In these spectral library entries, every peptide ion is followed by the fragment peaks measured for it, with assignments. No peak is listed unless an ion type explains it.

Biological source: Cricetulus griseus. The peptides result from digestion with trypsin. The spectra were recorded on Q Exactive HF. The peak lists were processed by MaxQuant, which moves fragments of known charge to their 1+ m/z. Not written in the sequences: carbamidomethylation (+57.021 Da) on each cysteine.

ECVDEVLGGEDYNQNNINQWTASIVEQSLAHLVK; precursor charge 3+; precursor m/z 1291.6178
215.103 9 internal VD
243.108 16 internal NQ
245.076 57 internal DE
272.069 57 b2-H2O
290.081 44 b2
322.185 9 internal LAH
344.145 67 internal VDE
359.264 10 y3
371.136 38 b3-H2O
375.133 24 internal CVD
389.147 17 b3
486.163 50 b4-H2O
496.322 45 y4
504.172 23 b4
567.358 22 y5
615.206 37 b5-H2O
633.219 20 b5
680.444 10 y6
704.289 12 a6
714.274 17 b6-H2O
732.283 17 b6
767.477 37 y7
878.498 30 y8-NH3
895.533 16 y8
1024.574 66 y9
1123.649 86 y10
1236.722 20 y11
1323.767 73 y12
1394.798 63 y13
1495.840 100 y14
1664.889 10 y15-NH3
1681.920 31 y15
1792.937 11 y16-NH3
1793.927 14 y16-NH3 iso1
1924.039 35 y17
3123.510 15 y28-H2O
Confidence in the match: 99%